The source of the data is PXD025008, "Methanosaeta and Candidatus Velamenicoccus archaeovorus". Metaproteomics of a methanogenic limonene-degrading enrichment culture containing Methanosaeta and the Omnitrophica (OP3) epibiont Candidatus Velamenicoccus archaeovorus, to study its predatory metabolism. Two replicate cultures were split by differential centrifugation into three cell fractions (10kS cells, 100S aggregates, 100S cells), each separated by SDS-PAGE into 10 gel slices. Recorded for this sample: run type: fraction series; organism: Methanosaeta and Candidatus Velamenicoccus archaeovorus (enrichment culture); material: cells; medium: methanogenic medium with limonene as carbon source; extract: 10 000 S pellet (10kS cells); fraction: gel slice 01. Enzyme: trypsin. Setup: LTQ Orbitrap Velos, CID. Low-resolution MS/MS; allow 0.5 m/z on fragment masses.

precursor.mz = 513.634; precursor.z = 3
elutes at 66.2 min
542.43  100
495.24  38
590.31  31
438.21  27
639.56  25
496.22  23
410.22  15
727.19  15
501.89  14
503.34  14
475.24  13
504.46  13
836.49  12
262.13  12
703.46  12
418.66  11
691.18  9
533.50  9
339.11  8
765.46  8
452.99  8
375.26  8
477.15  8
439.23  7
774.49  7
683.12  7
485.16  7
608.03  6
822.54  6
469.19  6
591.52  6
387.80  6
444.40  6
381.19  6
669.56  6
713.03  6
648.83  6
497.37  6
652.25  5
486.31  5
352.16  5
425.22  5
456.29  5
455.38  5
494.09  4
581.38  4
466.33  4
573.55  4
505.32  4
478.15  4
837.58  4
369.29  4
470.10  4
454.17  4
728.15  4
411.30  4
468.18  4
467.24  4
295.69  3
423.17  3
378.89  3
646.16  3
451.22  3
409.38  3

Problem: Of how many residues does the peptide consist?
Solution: A total of 14 residues.

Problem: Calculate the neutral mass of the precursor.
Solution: Take the m/z, subtract 1.00728, multiply what remains by 3, and you get 1537.880 Da.

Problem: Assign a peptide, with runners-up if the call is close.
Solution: ELNVPVIAISQLSR
Confidence in the match: secure
Not ruled out: none close

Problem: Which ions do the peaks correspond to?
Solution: 262.13 = y2; 339.11 = b3-H2O; 375.26 = y3; 387.80 = y7²⁺; 418.66 = b8²⁺; 438.21 = b4-H2O; 444.40 = y8²⁺; 456.29 = b4; 475.24 = b9²⁺; 503.34 = y4; 533.50 = y10-H2O²⁺; 542.43 = y10²⁺; 590.31 = y5; 639.56 = b12²⁺; 703.46 = y6; 765.46 = b7; 774.49 = y7; 836.49 = b8; 837.58 = b8 M+1

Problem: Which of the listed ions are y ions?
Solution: y2, y3, y4, y5, y6, y7, y8 and y10.

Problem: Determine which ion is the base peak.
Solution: The peak at m/z 542.43 comes from y10²⁺, that is, the last 10 residues (PVIAISQLSR), charge 2+.